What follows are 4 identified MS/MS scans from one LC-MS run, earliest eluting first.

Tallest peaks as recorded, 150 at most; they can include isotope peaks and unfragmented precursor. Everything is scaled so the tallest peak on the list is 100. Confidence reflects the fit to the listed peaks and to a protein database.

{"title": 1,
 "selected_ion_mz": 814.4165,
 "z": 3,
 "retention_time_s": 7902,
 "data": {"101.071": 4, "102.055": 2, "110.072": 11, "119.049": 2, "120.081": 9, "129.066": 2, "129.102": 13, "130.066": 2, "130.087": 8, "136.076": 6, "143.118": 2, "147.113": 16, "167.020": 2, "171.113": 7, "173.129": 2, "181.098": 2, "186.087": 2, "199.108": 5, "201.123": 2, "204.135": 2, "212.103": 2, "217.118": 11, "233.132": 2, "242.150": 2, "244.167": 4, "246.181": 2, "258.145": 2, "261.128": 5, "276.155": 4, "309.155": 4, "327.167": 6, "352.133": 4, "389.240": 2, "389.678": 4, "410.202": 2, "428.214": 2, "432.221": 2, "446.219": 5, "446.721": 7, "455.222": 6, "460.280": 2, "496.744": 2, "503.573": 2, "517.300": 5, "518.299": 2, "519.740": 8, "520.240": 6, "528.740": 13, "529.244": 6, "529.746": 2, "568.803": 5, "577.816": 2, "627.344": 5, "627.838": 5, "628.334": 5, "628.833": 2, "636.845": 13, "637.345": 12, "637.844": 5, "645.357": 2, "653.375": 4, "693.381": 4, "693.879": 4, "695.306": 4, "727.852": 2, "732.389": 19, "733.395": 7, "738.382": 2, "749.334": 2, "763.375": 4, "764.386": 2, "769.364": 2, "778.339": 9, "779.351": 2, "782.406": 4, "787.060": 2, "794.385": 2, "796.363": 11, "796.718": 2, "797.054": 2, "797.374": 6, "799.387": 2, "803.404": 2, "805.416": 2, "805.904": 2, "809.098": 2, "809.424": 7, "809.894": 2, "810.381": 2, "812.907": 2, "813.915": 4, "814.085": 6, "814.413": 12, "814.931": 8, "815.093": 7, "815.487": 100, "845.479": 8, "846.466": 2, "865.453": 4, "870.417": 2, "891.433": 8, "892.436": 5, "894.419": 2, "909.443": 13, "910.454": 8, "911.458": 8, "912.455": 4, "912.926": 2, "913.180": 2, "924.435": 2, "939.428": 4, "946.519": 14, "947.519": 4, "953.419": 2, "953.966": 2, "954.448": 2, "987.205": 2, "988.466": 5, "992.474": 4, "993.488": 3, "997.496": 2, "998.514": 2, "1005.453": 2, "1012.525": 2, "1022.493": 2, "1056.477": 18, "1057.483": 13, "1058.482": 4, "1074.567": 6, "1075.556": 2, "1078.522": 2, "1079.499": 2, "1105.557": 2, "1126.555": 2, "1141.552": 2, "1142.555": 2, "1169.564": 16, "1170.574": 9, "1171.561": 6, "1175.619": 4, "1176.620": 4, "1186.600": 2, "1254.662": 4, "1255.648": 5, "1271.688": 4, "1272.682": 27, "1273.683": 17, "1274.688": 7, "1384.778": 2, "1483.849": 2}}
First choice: AGVHSGDATLM[Oxidation]LPTQTISQGAIEK (prob. 99%)
Error: +0.4 ppm; Source protein: Carbamoyl-phosphate synthase [ammonia], mitochondrial (CPS1, P31327)
Annotation: {"101.071": "a2", "102.055": "imm. E", "110.072": "imm. H", "129.066": "b2", "129.102": "y1-H2O", "130.066": "y2-NH3++", "130.087": "y1-NH3", "147.113": "y1", "171.113": "int(PT-CO)", "173.129": "int(IS-CO)", "181.098": "int(PT-H2O)", "186.087": "int(QG)", "199.108": "int(PT)", "201.123": "int(IS)", "233.132": "int(LM[Oxidation]-CO)", "242.150": "int(GAI)", "258.145": "y2-H2O", "261.128": "int(LM[Oxidation])", "276.155": "y2", "309.155": "int(PTQ-H2O)", "327.167": "int(PTQ)", "389.240": "y3", "389.678": "b9-H2O++", "428.214": "int(PTQT)", "446.219": "b10-H2O++", "455.222": "b10++", "460.280": "y4", "517.300": "y5", "518.299": "y5 iso1", "519.740": "b11-H2O++", "520.240": "b11-H2O++ iso1", "528.740": "b11++", "529.244": "b11++ iso1", "529.746": "b11++ iso2", "627.344": "y6-H2O", "627.838": "y12-H2O++", "628.334": "y6-NH3", "636.845": "y12++", "637.345": "y12++ iso1", "637.844": "y12++ iso2", "645.357": "y6", "693.381": "y13++", "693.879": "y13++ iso1", "695.306": "b8", "732.389": "y7", "733.395": "y7 iso1", "778.339": "b9-H2O", "796.363": "b9", "797.374": "b9 iso1", "814.413": "parent+++", "845.479": "y8", "865.453": "y16-NH3++", "891.433": "b10-H2O", "892.436": "b10-H2O iso1", "909.443": "b10", "910.454": "b10 iso1", "911.458": "b10 iso2", "912.455": "b10 iso3", "946.519": "y9", "947.519": "y9 iso1", "953.966": "b19-H2O++", "954.448": "b19-NH3++", "992.474": "b11-CH4SO", "1056.477": "b11", "1057.483": "b11 iso1", "1058.482": "b11 iso2", "1074.567": "y10", "1105.557": "b12-CH4SO", "1169.564": "b12", "1170.574": "b12 iso1", "1175.619": "y11", "1176.620": "y11 iso1", "1254.662": "y12-H2O", "1255.648": "y12-NH3", "1272.682": "y12", "1273.683": "y12 iso1", "1274.688": "y12 iso2"}

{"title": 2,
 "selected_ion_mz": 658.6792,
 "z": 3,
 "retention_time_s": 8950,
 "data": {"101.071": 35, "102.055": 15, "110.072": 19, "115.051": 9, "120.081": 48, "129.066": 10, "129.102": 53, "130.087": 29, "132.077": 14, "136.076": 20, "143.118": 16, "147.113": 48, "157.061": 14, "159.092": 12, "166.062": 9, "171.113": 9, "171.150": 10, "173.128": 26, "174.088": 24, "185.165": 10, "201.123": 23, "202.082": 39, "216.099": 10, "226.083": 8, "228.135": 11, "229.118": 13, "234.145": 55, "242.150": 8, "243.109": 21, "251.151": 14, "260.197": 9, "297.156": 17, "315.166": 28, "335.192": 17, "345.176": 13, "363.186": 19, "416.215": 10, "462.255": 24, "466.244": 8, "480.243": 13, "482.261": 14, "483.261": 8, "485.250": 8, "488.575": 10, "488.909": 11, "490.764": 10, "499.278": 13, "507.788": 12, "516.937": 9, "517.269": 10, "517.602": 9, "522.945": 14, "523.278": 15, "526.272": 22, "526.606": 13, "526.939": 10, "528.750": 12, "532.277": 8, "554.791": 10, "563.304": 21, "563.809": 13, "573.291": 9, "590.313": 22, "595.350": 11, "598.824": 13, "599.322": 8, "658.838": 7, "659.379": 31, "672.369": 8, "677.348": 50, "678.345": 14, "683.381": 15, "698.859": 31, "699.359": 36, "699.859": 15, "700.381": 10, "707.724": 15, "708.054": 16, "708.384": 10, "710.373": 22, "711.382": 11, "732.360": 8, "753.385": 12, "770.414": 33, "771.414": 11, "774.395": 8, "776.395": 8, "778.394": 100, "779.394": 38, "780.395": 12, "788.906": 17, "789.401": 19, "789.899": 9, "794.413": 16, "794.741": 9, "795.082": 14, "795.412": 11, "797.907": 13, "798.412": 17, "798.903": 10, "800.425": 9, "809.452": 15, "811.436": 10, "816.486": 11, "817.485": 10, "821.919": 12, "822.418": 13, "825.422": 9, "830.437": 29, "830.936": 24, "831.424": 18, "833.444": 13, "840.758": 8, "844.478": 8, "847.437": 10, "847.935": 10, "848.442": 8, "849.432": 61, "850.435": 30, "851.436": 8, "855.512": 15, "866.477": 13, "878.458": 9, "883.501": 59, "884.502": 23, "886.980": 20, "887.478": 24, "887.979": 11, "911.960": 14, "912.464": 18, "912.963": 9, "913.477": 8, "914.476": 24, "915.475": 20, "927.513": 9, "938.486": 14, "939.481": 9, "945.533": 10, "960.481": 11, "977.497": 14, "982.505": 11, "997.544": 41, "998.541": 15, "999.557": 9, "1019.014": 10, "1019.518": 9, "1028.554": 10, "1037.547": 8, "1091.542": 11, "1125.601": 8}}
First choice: NSILRDALNQATSQVESK (prob. 99%)
Error: -1.0 ppm; Source protein: Ribosome-binding protein 1 (RRBP1, Q9P2E9)
Annotation: {"101.071": "imm. Q", "102.055": "imm. E", "129.102": "y1-H2O", "130.087": "y1-NH3", "147.113": "y1", "173.128": "int(SI-CO)", "174.088": "a2", "201.123": "int(SI)", "202.082": "b2", "216.099": "int(SQ)", "228.135": "int(LN)", "229.118": "int(VE)", "234.145": "y2", "243.109": "int(NQ)", "297.156": "b3-H2O", "315.166": "b3", "345.176": "y3-H2O", "363.186": "y3", "416.215": "y8-H2O++", "462.255": "y4", "480.243": "y9-H2O++", "490.764": "b9-NH3++", "499.278": "b9++", "554.791": "b10-NH3++", "563.304": "b10++", "563.809": "b10++ iso1", "573.291": "y5-NH3", "590.313": "y5", "598.824": "b11++", "599.322": "b11++ iso1", "677.348": "y6", "678.345": "y6 iso1", "753.385": "b7-NH3", "770.414": "b7", "771.414": "b7 iso1", "778.394": "y7", "779.394": "y7 iso1", "780.395": "y7 iso2", "797.907": "b15-NH3++", "798.412": "b15-NH3++ iso1", "821.919": "y15-NH3++", "822.418": "y15-NH3++ iso1", "830.437": "y15++", "830.936": "y15++ iso1", "831.424": "y8-H2O", "849.432": "y8", "850.435": "y8 iso1", "851.436": "y8 iso2", "866.477": "b8-NH3", "878.458": "y16-NH3++", "883.501": "b8", "884.502": "b8 iso1", "886.980": "y16++", "887.478": "y16++ iso1", "887.979": "y16++ iso2", "977.497": "y9", "997.544": "b9", "998.541": "b9 iso1", "1091.542": "y10", "1125.601": "b10"}

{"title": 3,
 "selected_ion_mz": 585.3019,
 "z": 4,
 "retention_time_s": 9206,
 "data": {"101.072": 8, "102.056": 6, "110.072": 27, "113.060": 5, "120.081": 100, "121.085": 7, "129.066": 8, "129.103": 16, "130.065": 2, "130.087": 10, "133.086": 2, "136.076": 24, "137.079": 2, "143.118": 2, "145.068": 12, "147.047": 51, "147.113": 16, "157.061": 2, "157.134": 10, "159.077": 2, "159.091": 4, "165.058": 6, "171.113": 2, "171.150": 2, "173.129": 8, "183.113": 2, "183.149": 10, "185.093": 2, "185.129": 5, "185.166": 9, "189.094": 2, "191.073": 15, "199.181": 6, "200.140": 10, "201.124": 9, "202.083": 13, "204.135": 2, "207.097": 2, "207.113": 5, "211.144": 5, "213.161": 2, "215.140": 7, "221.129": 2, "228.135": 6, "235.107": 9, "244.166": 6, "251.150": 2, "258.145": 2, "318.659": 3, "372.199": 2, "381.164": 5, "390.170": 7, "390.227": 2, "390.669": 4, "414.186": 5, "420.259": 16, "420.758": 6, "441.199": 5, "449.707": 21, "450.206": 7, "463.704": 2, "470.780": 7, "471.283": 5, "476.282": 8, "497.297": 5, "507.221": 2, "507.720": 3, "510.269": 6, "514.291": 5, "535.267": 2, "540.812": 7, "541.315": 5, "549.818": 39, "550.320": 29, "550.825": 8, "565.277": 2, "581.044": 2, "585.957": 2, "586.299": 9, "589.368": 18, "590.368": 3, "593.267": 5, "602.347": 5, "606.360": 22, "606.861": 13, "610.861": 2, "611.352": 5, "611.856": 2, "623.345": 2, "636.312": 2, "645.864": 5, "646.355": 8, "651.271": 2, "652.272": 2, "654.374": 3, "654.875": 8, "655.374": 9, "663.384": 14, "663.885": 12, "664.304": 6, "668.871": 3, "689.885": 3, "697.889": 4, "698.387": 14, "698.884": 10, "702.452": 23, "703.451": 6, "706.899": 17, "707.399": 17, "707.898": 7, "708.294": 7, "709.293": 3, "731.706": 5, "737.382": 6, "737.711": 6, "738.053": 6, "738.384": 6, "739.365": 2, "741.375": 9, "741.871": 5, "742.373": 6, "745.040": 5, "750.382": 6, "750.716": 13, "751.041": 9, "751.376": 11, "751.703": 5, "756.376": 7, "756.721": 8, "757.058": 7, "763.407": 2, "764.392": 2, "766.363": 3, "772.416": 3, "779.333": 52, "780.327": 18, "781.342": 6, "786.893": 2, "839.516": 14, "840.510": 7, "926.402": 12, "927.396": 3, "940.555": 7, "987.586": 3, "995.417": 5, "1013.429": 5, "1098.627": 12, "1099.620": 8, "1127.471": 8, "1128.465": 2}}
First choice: AGSRYEDFSNLGTTHLLRLTS (prob. 99%)
Error: +3.1 ppm; Source protein: Cytochrome b-c1 complex subunit 2, mitochondrial (UQCRC2, P22695)
Annotation: {"101.072": "a2", "102.056": "imm. E", "110.072": "imm. H", "120.081": "imm. F", "121.085": "imm. F iso1", "129.066": "b2", "136.076": "imm. Y", "137.079": "imm. Y iso1", "143.118": "int(LG-CO)", "159.077": "int(GT)", "171.113": "int(LG)", "200.140": "int(NL-CO)", "202.083": "int(SN)", "207.097": "y2", "207.113": "int(FS-CO)", "215.140": "int(LT)", "228.135": "int(NL)", "235.107": "int(FS)", "251.150": "int(HL)", "372.199": "b4", "381.164": "b7-H2O++", "390.170": "b7++", "390.669": "b7++ iso1", "420.259": "y7++", "420.758": "y7++ iso1", "463.704": "b8++", "470.780": "y8++", "471.283": "y8++ iso1", "476.282": "y4", "507.221": "b9++", "507.720": "b9++ iso1", "535.267": "b5", "540.812": "y10-H2O++", "541.315": "y10-H2O++ iso1", "549.818": "y10++", "550.320": "y10++ iso1", "550.825": "y10++ iso2", "581.044": "parent-NH3++++", "589.368": "y5", "590.368": "y5 iso1", "606.360": "y11++", "606.861": "y11++ iso1", "636.312": "a6", "654.374": "y12-H2O++", "654.875": "y12-NH3++", "655.374": "y12-NH3++ iso1", "663.384": "y12++", "663.885": "y12++ iso1", "664.304": "b6", "697.889": "y13-H2O++", "698.387": "y13-NH3++", "698.884": "y13-NH3++ iso1", "702.452": "y6", "703.451": "y6 iso1", "706.899": "y13++", "707.399": "y13++ iso1", "707.898": "y13++ iso2", "737.382": "y19+++", "737.711": "y19+++ iso1", "745.040": "b20+++", "756.376": "y20+++", "779.333": "b7", "839.516": "y7", "926.402": "b8", "940.555": "y8", "995.417": "b9-H2O", "1013.429": "b9", "1098.627": "y10", "1127.471": "b10", "1128.465": "b10 iso1"}

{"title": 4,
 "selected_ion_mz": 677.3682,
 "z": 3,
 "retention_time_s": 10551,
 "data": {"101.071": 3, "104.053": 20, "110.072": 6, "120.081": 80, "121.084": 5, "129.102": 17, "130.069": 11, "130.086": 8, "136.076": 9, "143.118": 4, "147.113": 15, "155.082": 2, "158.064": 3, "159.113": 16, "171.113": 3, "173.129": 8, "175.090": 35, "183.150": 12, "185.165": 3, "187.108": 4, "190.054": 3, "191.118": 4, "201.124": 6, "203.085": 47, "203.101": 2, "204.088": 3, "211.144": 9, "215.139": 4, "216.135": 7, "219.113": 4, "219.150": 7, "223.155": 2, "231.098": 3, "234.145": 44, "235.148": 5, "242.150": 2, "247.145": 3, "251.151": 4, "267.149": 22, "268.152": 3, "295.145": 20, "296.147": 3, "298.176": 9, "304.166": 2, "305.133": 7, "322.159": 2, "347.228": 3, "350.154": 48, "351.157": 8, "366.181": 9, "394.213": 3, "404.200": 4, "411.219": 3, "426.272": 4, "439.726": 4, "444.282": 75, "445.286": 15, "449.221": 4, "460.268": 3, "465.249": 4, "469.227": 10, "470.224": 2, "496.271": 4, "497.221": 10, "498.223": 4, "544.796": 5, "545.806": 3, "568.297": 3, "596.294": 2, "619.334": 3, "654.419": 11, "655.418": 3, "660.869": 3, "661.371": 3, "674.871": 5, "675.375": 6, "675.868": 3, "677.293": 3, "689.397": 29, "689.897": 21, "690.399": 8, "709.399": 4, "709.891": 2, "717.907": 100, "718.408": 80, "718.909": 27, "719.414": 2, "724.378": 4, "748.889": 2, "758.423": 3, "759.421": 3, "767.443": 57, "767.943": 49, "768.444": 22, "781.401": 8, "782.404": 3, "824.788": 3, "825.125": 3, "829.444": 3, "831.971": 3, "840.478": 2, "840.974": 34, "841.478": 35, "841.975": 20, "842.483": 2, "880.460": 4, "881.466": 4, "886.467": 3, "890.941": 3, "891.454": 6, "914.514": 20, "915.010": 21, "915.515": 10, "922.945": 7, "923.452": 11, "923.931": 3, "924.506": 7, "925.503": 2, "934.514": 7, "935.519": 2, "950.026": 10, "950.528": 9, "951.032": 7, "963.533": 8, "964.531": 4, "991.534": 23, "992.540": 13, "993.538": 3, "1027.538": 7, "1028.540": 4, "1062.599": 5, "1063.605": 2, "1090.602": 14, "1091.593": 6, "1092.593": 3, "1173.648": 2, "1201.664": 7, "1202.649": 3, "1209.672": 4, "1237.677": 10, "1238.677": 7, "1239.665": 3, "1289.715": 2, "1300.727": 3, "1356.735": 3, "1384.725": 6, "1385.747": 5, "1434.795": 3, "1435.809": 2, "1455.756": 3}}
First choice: MAFFVGPGNRLGEPIPISK (prob. 99%)
Error: +0.4 ppm; Source protein: Fumarylacetoacetase (FAH, P16930)
Annotation: {"104.053": "imm. M", "120.081": "imm. F", "121.084": "imm. F iso1", "129.102": "y1-H2O", "130.086": "y1-NH3", "143.118": "int(LG-CO)", "147.113": "y1", "155.082": "int(GP)", "171.113": "int(LG)", "173.129": "int(IS-CO)", "175.090": "a2", "183.150": "int(PI-CO)", "191.118": "int(AF-CO)", "201.124": "int(IS)", "203.085": "b2", "204.088": "b2 iso1", "211.144": "int(PI)", "216.135": "y2-H2O", "219.113": "int(AF)", "219.150": "int(FV-CO)", "234.145": "y2", "235.148": "y2 iso1", "247.145": "int(FV)", "267.149": "int(FF-CO)", "268.152": "int(FF-CO) iso1", "295.145": "int(FF)", "296.147": "int(FF) iso1", "298.176": "int(PIS)", "304.166": "int(FVG)", "322.159": "a3", "347.228": "y3", "350.154": "b3", "351.157": "b3 iso1", "366.181": "int(AFF)", "394.213": "int(FFV)", "426.272": "y4-H2O", "444.282": "y4", "445.286": "y4 iso1", "465.249": "int(AFFV)", "469.227": "a4", "497.221": "b4", "498.223": "b4 iso1", "568.297": "a5", "596.294": "b5", "654.419": "y6", "655.418": "y6 iso1", "689.397": "y13++", "689.897": "y13++ iso1", "690.399": "y13++ iso2", "709.399": "y14-NH3++", "717.907": "y14++", "718.408": "y14++ iso1", "718.909": "y14++ iso2", "719.414": "y14++ iso3", "767.443": "y15++", "767.943": "y15++ iso1", "768.444": "y15++ iso2", "831.971": "y16-H2O++", "840.478": "y8", "840.974": "y16++", "841.478": "y16++ iso1", "841.975": "y16++ iso2", "842.483": "y16++ iso3", "914.514": "y17++", "915.010": "y17++ iso1", "915.515": "y17++ iso2", "950.026": "y18++", "950.528": "y18++ iso1", "951.032": "y18++ iso2", "1434.795": "y14", "1435.809": "y14 iso1"}

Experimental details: The sample was prepared from Homo sapiens. The sample: method: Q Exactive, LC-MS/MS. Fragmentation technique: HCD.